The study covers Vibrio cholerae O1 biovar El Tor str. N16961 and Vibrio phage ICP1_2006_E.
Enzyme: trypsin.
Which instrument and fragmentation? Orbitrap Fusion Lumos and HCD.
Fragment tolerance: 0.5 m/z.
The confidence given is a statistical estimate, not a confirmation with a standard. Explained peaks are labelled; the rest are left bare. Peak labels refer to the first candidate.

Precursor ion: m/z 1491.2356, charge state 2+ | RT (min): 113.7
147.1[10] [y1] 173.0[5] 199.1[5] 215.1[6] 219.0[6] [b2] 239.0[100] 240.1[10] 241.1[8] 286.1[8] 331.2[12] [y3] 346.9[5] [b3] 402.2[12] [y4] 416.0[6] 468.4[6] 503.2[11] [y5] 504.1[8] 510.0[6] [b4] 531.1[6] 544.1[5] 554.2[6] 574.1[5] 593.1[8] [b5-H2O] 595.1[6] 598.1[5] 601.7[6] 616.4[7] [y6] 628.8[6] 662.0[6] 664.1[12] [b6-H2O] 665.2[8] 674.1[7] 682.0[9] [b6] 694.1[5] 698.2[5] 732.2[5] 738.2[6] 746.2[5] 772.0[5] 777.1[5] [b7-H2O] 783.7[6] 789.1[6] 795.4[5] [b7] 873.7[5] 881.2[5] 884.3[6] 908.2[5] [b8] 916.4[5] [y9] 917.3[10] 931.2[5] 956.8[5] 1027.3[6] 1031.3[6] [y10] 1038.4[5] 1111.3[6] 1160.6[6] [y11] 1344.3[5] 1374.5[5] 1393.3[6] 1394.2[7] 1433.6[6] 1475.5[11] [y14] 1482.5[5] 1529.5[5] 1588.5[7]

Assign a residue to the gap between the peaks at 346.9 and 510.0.
The separation is 163.1, consistent with tyrosine (Y) at residue mass 163.1.

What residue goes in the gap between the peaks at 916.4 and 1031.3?
The step is 114.9; aspartate (D) has residue mass 115.0 and matches it.

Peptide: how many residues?
27 residues in total.

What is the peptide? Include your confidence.
1. DCQYTALLEDKILAEDEDGNEITALAK [99%]

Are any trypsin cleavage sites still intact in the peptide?
1, located after K11.